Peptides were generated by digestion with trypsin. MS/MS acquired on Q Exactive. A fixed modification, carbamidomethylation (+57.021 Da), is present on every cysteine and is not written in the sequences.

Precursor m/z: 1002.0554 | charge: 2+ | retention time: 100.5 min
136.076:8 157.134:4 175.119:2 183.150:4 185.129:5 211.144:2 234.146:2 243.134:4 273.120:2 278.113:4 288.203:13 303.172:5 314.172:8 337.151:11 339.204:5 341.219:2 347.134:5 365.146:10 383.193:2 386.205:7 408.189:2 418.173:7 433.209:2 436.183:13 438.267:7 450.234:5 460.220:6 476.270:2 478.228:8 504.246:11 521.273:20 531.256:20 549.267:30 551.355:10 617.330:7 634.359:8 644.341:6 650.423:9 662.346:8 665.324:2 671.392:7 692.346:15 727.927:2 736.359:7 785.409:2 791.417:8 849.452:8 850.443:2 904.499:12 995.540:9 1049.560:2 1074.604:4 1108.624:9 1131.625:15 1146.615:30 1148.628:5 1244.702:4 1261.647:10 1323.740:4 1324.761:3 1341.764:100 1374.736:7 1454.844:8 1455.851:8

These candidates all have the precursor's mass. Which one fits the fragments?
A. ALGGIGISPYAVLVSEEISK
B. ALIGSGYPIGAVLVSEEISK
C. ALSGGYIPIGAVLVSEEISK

C; ALSGGYIPIGAVLVSEEISK.

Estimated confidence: 99%
Matched peaks: 234.146 [y(2)] | 476.270 [y(4)] | 692.346 [y(6)] | 791.417 [y(7)] | 904.499 [y(8)] | 1074.604 [y(10)] | 1131.625 [y(11)] | 1244.702 [y(12)] | 1341.764 [y(13)] | 671.392 [y(13)²⁺] | 1454.844 [y(14)] | 727.927 [y(14)²⁺] | 185.129 [b(2)] | 386.205 [b(5)] | 549.267 [b(6)] | 662.346 [b(7)] | 1323.740 [y(13)-H2O] | 531.256 [b(6)-H2O] | 644.341 [b(7)-H2O] | 157.134 [a(2)] | 521.273 [a(6)] | 634.359 [a(7)] | 183.150 [int IP-CO] | 211.144 [int IP] | 243.134 [int EI] | 278.113 [int GGY] | 339.204 [int PIGA] | 341.219 [int IGAV] | 365.146 [int SGGY] | 551.355 [int PIGAVL] | 136.076 [imm Y] | 1455.851 [y(14) iso1]